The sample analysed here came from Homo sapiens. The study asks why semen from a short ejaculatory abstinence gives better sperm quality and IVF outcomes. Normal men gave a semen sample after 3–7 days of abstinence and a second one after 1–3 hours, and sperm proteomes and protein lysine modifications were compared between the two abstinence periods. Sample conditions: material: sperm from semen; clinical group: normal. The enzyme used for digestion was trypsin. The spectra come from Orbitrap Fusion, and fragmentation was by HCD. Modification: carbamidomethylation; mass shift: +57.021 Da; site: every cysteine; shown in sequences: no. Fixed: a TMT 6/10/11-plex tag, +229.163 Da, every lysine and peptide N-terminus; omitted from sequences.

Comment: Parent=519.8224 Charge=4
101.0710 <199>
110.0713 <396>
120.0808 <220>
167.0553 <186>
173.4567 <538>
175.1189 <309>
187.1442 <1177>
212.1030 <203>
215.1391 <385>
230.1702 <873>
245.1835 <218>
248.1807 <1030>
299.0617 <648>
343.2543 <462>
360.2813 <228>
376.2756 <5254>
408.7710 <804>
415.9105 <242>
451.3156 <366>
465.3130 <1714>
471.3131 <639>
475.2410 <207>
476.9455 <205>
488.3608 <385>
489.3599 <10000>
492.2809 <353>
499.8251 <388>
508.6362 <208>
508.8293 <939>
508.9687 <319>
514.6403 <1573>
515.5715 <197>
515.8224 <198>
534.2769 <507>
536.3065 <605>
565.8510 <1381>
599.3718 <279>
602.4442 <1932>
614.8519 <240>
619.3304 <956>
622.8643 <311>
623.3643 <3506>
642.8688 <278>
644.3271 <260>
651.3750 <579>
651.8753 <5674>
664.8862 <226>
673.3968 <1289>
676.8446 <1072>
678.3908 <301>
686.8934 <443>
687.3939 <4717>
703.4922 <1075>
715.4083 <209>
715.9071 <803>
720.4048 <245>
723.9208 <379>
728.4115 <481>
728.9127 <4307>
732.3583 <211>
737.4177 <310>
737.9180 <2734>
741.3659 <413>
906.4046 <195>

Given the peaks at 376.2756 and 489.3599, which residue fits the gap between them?
The distance between the peaks is 113.0843, which fits the residue mass of leucine or isoleucine (L/I), 113.0841.

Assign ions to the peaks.
376.2756 = y1 +K, 489.3599 = y2 +L, 245.1835 = y2 2+, 602.4442 = y3 +I, 703.4922 = y4 +T, 408.7710 = b4 2+, 465.3130 = b5 2+ +I, 508.8293 = b6 2+ +S, 565.8510 = b7 2+ +N, 623.3643 = b8 2+ +D, 651.8753 = b9 2+ +G, 687.3939 = b10 2+ +A, 737.9180 = b11 2+ +T, 499.8251 = b6-H2O 2+, 614.8519 = b8-NH3 2+, 642.8688 = b9-H2O 2+, 678.3908 = b10-H2O 2+, 728.9127 = b11-H2O 2+, 187.1442 = TI-CO internal, 215.1391 = TI internal, 230.1702 = tag ion

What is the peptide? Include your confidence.
GKATISNDGATILK, probability 99%